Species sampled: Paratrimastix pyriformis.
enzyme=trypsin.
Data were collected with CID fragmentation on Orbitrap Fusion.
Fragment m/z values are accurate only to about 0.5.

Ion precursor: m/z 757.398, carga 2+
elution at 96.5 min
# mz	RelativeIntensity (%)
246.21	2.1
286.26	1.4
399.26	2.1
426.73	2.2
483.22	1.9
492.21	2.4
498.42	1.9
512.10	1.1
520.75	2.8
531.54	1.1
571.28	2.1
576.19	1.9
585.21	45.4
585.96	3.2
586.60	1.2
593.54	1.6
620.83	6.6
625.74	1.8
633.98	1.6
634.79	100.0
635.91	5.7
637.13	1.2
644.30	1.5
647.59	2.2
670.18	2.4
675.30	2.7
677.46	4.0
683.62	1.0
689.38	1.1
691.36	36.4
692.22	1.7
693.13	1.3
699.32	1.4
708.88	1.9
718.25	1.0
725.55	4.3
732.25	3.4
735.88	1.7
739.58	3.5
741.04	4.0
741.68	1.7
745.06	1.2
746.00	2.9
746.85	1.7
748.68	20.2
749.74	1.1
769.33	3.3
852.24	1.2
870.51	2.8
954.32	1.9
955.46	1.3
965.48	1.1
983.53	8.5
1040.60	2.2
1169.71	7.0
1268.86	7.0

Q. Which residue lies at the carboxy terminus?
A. That is asparagine (N).

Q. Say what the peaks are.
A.
- 634.79: b10++
- 585.21: b9++
- 691.36: b11++
- 748.68: p-H2O++
- 983.53: b7
- 1169.71: b9
- 1268.86: b10
- 769.33: b5
- 870.51: b6
- 670.18: b4
- 1040.60: b8
- 246.21: y2

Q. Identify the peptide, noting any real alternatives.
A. (tmt)-MHGDVTLGEVIN
P(correct): 0.99

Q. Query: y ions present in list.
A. y2.